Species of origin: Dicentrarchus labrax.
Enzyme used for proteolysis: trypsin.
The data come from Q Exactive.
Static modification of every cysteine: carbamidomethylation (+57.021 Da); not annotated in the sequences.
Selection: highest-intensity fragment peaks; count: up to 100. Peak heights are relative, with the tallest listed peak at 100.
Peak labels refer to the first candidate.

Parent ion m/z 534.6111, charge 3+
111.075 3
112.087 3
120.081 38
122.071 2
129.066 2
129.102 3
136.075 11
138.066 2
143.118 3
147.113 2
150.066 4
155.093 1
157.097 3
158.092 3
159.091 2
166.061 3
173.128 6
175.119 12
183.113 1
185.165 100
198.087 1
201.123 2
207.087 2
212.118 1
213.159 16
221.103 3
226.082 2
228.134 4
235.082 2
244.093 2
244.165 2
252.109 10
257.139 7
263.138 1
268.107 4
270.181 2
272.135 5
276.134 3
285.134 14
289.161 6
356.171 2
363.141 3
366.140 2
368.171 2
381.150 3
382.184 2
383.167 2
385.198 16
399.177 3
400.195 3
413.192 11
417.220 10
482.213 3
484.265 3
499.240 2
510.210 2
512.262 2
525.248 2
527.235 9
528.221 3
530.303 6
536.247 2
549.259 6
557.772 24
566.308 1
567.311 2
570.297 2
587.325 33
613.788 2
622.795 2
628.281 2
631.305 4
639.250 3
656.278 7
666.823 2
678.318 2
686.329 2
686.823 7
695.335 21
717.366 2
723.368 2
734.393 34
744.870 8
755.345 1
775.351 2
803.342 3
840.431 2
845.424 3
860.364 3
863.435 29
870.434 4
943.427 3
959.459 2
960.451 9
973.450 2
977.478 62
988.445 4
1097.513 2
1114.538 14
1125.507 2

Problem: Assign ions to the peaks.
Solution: 112.09 = imm. R-NH3, 120.08 = imm. F, 129.07 = int(GA), 129.10 = int(VG-CO), 157.10 = int(VG), 158.09 = y1-NH3+, 175.12 = y1+, 185.17 = a2+, 213.16 = b2+, 226.08 = int(NE-H2O), 228.13 = int(VGA), 244.09 = int(NE), 252.11 = int(HN), 257.14 = y4-NH3++, 270.18 = b3+, 272.14 = y2-NH3+, 276.13 = int(GAF), 285.13 = int(FH), 289.16 = y2+, 356.17 = int(AFH), 363.14 = int(HNE-H2O), 381.15 = int(HNE), 399.18 = int(FHN), 400.20 = y3-NH3+, 413.19 = int(GAFH), 417.22 = y3+, 528.22 = int(FHNE), 530.30 = y4+, 549.26 = y9-NH3++, 557.77 = y9++, 570.30 = y5-NH3+, 587.33 = y5+, 622.80 = y10-NH3++, 631.31 = y10++, 666.82 = y11++, 686.33 = y12-H2O++, 686.82 = y12-NH3++, 695.34 = y12++, 717.37 = y6-NH3+, 734.39 = y6+, 744.87 = y13++, 845.42 = y7-H2O+, 863.44 = y7+, 959.46 = y8-H2O+, 960.45 = y8-NH3+, 977.48 = y8+, 1097.51 = y9-NH3+, 1114.54 = y9+

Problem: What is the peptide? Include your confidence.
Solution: {"LVGAFHNEFGLQNR": "high, 99%"}

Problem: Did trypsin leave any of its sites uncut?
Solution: No.